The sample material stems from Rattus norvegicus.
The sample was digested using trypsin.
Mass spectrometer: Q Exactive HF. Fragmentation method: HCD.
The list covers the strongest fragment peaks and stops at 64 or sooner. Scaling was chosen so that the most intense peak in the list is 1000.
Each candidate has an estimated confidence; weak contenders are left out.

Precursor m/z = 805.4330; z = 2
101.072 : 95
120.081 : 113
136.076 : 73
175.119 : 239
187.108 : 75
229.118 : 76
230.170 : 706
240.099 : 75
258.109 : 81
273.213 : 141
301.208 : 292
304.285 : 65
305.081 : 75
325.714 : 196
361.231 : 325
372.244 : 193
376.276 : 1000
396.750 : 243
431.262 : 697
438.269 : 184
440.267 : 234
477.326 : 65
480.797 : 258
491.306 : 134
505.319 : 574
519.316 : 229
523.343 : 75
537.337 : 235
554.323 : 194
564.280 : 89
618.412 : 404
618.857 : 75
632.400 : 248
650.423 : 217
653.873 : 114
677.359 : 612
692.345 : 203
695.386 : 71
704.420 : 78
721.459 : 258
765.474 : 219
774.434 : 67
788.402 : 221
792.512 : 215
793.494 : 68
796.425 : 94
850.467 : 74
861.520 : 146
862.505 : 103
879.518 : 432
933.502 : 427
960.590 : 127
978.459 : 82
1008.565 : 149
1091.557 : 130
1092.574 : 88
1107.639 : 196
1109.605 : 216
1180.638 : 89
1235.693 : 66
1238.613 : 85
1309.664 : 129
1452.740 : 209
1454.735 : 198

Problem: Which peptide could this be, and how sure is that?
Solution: [TMT6plex]-AAFLWDLGSGSTR (99%)

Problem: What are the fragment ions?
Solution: [(120.08, "immonium F"), (175.12, "y1"), (230.17, "intact tag"), (273.21, "a1"), (301.21, "b1"), (372.24, "b2"), (519.32, "b3"), (564.28, "y6"), (632.40, "b4"), (677.36, "y7"), (796.43, "precursor-H2O(2+)"), (933.50, "b6"), (978.46, "y9"), (1091.56, "y10"), (1238.61, "y11"), (1309.66, "y12")]
Likely also present: [TMT6plex]-AHVLAASVEQATENFLEK[TMT6plex] (3+, m/z 805.78): y1 376.28, b2 438.27, y2 505.32, b3 537.34, b4 650.42, b5 721.46, y4 765.47, y5 879.52, y6 1008.57, b9 1107.64, y7 1109.61, y8 1180.64, b10 1235.69